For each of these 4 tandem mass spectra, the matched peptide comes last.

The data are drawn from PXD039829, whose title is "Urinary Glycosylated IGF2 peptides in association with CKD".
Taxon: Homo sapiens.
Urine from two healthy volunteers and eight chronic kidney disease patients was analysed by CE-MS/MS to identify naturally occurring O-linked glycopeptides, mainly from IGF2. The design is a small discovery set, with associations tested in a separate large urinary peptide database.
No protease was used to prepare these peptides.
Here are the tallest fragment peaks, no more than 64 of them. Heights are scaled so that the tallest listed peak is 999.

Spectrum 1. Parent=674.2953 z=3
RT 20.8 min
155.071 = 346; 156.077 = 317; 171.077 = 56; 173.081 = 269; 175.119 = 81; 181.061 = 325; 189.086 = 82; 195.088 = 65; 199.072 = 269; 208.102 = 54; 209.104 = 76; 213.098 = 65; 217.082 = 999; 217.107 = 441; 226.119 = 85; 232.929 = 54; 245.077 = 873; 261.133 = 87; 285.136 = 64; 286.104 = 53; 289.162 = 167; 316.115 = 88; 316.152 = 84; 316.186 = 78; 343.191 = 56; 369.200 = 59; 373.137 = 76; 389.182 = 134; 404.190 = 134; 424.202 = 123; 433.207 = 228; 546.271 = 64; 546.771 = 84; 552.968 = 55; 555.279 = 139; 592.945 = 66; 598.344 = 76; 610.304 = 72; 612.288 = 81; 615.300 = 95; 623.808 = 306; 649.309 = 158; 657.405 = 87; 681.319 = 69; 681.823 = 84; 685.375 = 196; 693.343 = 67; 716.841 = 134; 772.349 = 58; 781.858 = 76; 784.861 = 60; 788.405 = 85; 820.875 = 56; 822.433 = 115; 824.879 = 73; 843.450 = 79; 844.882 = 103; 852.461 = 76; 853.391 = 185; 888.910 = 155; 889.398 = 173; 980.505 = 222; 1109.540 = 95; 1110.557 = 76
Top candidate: DEAGSEADHEGTHSTKRGH
Certainty: high
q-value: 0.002
Taxon: Homo sapiens
Neutral mass: 2019.864 Da
Residues whose order the peaks leave open: D1-E2, S5-E6, G11-T12, T15-K16
Labelled peaks:
155.071 = 346 [unassigned]; 156.077 = 317 [y1]; 171.077 = 56 [internal-ST-H2O]; 173.081 = 269 [unassigned]; 175.119 = 81 [unassigned]; 181.061 = 325 [unassigned]; 189.086 = 82 [internal-ST]; 195.088 = 65 [y2-H2O]; 199.072 = 269 [unassigned]; 208.102 = 54 [unassigned]; 209.104 = 76 [unassigned]; 213.098 = 65 [y2]; 217.082 = 999 [a2]; 217.107 = 441 [unassigned]; 226.119 = 85 [unassigned]; 232.929 = 54 [unassigned]; 245.077 = 873 [b2]; 261.133 = 87 [unassigned]; 285.136 = 64 [unassigned]; 286.104 = 53 [unassigned]; 289.162 = 167 [unassigned]; 316.115 = 88 [b3]; 316.152 = 84 [unassigned]; 316.186 = 78 [unassigned]; 343.191 = 56 [y6++]; 369.200 = 59 [y3]; 373.137 = 76 [b4]; 389.182 = 134 [unassigned]; 404.190 = 134 [unassigned]; 424.202 = 123 [unassigned]; 433.207 = 228 [unassigned]; 546.271 = 64 [y10-H2O++]; 546.771 = 84 [y10-NH3++]; 552.968 = 55 [unassigned]; 555.279 = 139 [y10++]; 592.945 = 66 [unassigned]; 598.344 = 76 [y5]; 610.304 = 72 [unassigned]; 612.288 = 81 [unassigned]; 615.300 = 95 [y11-NH3++]; 623.808 = 306 [y11++]; 649.309 = 158 [unassigned]; 657.405 = 87 [unassigned]; 681.319 = 69 [y12++]; 681.823 = 84 [y12++ isotope]; 685.375 = 196 [y6]; 693.343 = 67 [unassigned]; 716.841 = 134 [y13++]; 772.349 = 58 [y14-H2O++]; 781.858 = 76 [unassigned]; 784.861 = 60 [unassigned]; 788.405 = 85 [unassigned]; 820.875 = 56 [unassigned]; 822.433 = 115 [y7]; 824.879 = 73 [y15++]; 843.450 = 79 [unassigned]; 844.882 = 103 [y16-NH3++]; 852.461 = 76 [unassigned]; 853.391 = 185 [y16++]; 888.910 = 155 [y17++]; 889.398 = 173 [unassigned]; 980.505 = 222 [y9]; 1109.540 = 95 [y10]; 1110.557 = 76 [unassigned]

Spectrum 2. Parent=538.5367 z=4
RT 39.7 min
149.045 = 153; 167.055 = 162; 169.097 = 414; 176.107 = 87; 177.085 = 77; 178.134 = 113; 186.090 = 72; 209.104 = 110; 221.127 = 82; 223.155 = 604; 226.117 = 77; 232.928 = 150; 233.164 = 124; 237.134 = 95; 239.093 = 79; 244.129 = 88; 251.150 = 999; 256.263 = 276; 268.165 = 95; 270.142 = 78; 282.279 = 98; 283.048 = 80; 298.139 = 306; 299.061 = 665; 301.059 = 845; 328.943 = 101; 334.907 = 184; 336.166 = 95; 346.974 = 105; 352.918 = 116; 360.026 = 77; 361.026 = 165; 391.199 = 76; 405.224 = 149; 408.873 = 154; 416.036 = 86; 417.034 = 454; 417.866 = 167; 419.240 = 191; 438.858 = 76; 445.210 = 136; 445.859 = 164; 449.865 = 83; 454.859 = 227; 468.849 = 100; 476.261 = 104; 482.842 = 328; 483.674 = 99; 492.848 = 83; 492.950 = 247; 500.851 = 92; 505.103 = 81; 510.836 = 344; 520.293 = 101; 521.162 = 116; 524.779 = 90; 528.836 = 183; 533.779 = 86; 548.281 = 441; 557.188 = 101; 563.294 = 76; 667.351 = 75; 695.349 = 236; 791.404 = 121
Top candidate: HLPAEFTPAVHASLDKFLAS
Certainty: fairly high
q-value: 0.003
Taxon: Homo sapiens
Neutral mass: 2150.118 Da
Residues whose order the peaks leave open: H1-L2, P3-A4, T7-H11, A12-L18, A19-S20
Labelled peaks:
149.045 = 153 [unassigned]; 167.055 = 162 [unassigned]; 169.097 = 414 [unassigned]; 176.107 = 87 [unassigned]; 177.085 = 77 [y2]; 178.134 = 113 [unassigned]; 186.090 = 72 [unassigned]; 209.104 = 110 [unassigned]; 221.127 = 82 [unassigned]; 223.155 = 604 [a2]; 226.117 = 77 [unassigned]; 232.928 = 150 [unassigned]; 233.164 = 124 [unassigned]; 237.134 = 95 [unassigned]; 239.093 = 79 [unassigned]; 244.129 = 88 [unassigned]; 251.150 = 999 [b2]; 256.263 = 276 [unassigned]; 268.165 = 95 [internal-PAV]; 270.142 = 78 [internal-TPA]; 282.279 = 98 [unassigned]; 283.048 = 80 [unassigned]; 298.139 = 306 [internal-PAE]; 299.061 = 665 [unassigned]; 301.059 = 845 [unassigned]; 328.943 = 101 [unassigned]; 334.907 = 184 [unassigned]; 336.166 = 95 [unassigned]; 346.974 = 105 [unassigned]; 352.918 = 116 [unassigned]; 360.026 = 77 [unassigned]; 361.026 = 165 [unassigned]; 391.199 = 76 [internal-DKF]; 405.224 = 149 [internal-PAVH]; 408.873 = 154 [unassigned]; 416.036 = 86 [unassigned]; 417.034 = 454 [unassigned]; 417.866 = 167 [unassigned]; 419.240 = 191 [b4]; 438.858 = 76 [unassigned]; 445.210 = 136 [internal-PAEF]; 445.859 = 164 [unassigned]; 449.865 = 83 [unassigned]; 454.859 = 227 [unassigned]; 468.849 = 100 [unassigned]; 476.261 = 104 [y9++]; 482.842 = 328 [unassigned]; 483.674 = 99 [unassigned]; 492.848 = 83 [unassigned]; 492.950 = 247 [unassigned]; 500.851 = 92 [unassigned]; 505.103 = 81 [unassigned]; 510.836 = 344 [unassigned]; 520.293 = 101 [unassigned]; 521.162 = 116 [unassigned]; 524.779 = 90 [unassigned]; 528.836 = 183 [unassigned]; 533.779 = 86 [unassigned]; 548.281 = 441 [b5]; 557.188 = 101 [unassigned]; 563.294 = 76 [internal-PAVHAS]; 667.351 = 75 [a6]; 695.349 = 236 [b6]; 791.404 = 121 [unassigned]

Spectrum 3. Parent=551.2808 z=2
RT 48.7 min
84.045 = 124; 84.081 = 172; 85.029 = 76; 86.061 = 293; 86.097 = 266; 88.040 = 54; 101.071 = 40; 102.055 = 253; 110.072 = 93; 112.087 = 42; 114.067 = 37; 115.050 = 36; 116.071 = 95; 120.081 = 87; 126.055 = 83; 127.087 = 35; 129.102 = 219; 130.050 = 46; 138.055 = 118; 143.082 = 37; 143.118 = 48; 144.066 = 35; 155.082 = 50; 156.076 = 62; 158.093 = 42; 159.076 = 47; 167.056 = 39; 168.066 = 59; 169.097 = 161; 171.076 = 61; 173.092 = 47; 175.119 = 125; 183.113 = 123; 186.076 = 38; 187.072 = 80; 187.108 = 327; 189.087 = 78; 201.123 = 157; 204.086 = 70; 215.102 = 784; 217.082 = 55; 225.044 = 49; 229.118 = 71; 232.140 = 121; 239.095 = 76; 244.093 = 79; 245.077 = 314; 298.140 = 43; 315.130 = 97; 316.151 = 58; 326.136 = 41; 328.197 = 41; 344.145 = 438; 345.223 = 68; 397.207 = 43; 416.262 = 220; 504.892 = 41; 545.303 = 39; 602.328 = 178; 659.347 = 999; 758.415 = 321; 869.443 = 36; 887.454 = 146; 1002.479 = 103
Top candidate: VDEVGGEALGR
Certainty: high
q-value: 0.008
Neutral mass: 1100.547 Da
Residues whose order the peaks leave open: none
Labelled peaks:
84.045 = 124 [imm E-H2O]; 84.081 = 172 [unassigned]; 85.029 = 76 [unassigned]; 86.061 = 293 [unassigned]; 86.097 = 266 [imm L/I]; 88.040 = 54 [imm D]; 101.071 = 40 [unassigned]; 102.055 = 253 [imm E]; 110.072 = 93 [unassigned]; 112.087 = 42 [imm R-NH3]; 114.067 = 37 [unassigned]; 115.050 = 36 [internal-GG]; 116.071 = 95 [unassigned]; 120.081 = 87 [unassigned]; 126.055 = 83 [unassigned]; 127.087 = 35 [unassigned]; 129.102 = 219 [unassigned]; 130.050 = 46 [unassigned]; 138.055 = 118 [unassigned]; 143.082 = 37 [unassigned]; 143.118 = 48 [unassigned]; 144.066 = 35 [unassigned]; 155.082 = 50 [unassigned]; 156.076 = 62 [unassigned]; 158.093 = 42 [y1-NH3]; 159.076 = 47 [internal-GE-CO]; 167.056 = 39 [unassigned]; 168.066 = 59 [unassigned]; 169.097 = 161 [unassigned]; 171.076 = 61 [unassigned]; 173.092 = 47 [unassigned]; 175.119 = 125 [y1]; 183.113 = 123 [unassigned]; 186.076 = 38 [unassigned]; 187.072 = 80 [internal-GE]; 187.108 = 327 [a2]; 189.087 = 78 [unassigned]; 201.123 = 157 [internal-EV-CO]; 204.086 = 70 [unassigned]; 215.102 = 784 [b2]; 217.082 = 55 [internal-DE-CO]; 225.044 = 49 [unassigned]; 229.118 = 71 [internal-EV]; 232.140 = 121 [y2]; 239.095 = 76 [unassigned]; 244.093 = 79 [internal-GGE]; 245.077 = 314 [internal-DE]; 298.140 = 43 [unassigned]; 315.130 = 97 [internal-GGEA]; 316.151 = 58 [a3]; 326.136 = 41 [b3-H2O]; 328.197 = 41 [y3-NH3]; 344.145 = 438 [b3]; 345.223 = 68 [y3]; 397.207 = 43 [unassigned]; 416.262 = 220 [y4]; 504.892 = 41 [unassigned]; 545.303 = 39 [y5]; 602.328 = 178 [y6]; 659.347 = 999 [y7]; 758.415 = 321 [y8]; 869.443 = 36 [y9-H2O]; 887.454 = 146 [y9]; 1002.479 = 103 [y10]

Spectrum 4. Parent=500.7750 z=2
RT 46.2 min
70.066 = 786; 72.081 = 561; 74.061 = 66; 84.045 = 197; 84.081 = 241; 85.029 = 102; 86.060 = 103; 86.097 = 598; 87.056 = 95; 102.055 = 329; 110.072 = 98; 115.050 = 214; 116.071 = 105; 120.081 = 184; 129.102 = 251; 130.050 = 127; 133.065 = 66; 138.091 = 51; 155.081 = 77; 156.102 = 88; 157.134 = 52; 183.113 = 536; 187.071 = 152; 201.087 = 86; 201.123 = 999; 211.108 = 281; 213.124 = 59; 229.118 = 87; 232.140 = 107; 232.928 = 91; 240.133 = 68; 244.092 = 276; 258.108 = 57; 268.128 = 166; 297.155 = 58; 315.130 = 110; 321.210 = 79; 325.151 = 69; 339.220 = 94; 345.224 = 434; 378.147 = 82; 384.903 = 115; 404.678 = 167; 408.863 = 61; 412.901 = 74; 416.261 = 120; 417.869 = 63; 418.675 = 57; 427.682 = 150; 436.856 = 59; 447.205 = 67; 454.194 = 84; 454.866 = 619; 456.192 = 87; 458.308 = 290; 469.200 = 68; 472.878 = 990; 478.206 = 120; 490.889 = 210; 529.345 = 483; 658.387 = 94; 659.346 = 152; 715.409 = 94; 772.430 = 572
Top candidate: EVGGEALGRL
Certainty: high
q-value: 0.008
Neutral mass: 999.535 Da
Residues whose order the peaks leave open: E1-V2, G8-L10
Labelled peaks:
70.066 = 786 [unassigned]; 72.081 = 561 [imm V]; 74.061 = 66 [unassigned]; 84.045 = 197 [imm E-H2O]; 84.081 = 241 [unassigned]; 85.029 = 102 [unassigned]; 86.060 = 103 [unassigned]; 86.097 = 598 [imm L/I]; 87.056 = 95 [unassigned]; 102.055 = 329 [a1]; 110.072 = 98 [unassigned]; 115.050 = 214 [unassigned]; 116.071 = 105 [unassigned]; 120.081 = 184 [unassigned]; 129.102 = 251 [unassigned]; 130.050 = 127 [unassigned]; 133.065 = 66 [unassigned]; 138.091 = 51 [unassigned]; 155.081 = 77 [unassigned]; 156.102 = 88 [unassigned]; 157.134 = 52 [unassigned]; 183.113 = 536 [unassigned]; 187.071 = 152 [unassigned]; 201.087 = 86 [unassigned]; 201.123 = 999 [a2]; 211.108 = 281 [b2-H2O]; 213.124 = 59 [unassigned]; 229.118 = 87 [b2]; 232.140 = 107 [unassigned]; 232.928 = 91 [unassigned]; 240.133 = 68 [unassigned]; 244.092 = 276 [internal-GGE]; 258.108 = 57 [internal-GEA]; 268.128 = 166 [b3-H2O]; 297.155 = 58 [unassigned]; 315.130 = 110 [internal-GGEA]; 321.210 = 79 [unassigned]; 325.151 = 69 [b4-H2O]; 339.220 = 94 [unassigned]; 345.224 = 434 [y3]; 378.147 = 82 [unassigned]; 384.903 = 115 [unassigned]; 404.678 = 167 [unassigned]; 408.863 = 61 [unassigned]; 412.901 = 74 [unassigned]; 416.261 = 120 [unassigned]; 417.869 = 63 [unassigned]; 418.675 = 57 [unassigned]; 427.682 = 150 [unassigned]; 436.856 = 59 [unassigned]; 447.205 = 67 [unassigned]; 454.194 = 84 [b5-H2O]; 454.866 = 619 [unassigned]; 456.192 = 87 [unassigned]; 458.308 = 290 [y4]; 469.200 = 68 [unassigned]; 472.878 = 990 [unassigned]; 478.206 = 120 [unassigned]; 490.889 = 210 [unassigned]; 529.345 = 483 [y5]; 658.387 = 94 [y6]; 659.346 = 152 [unassigned]; 715.409 = 94 [y7]; 772.430 = 572 [y8]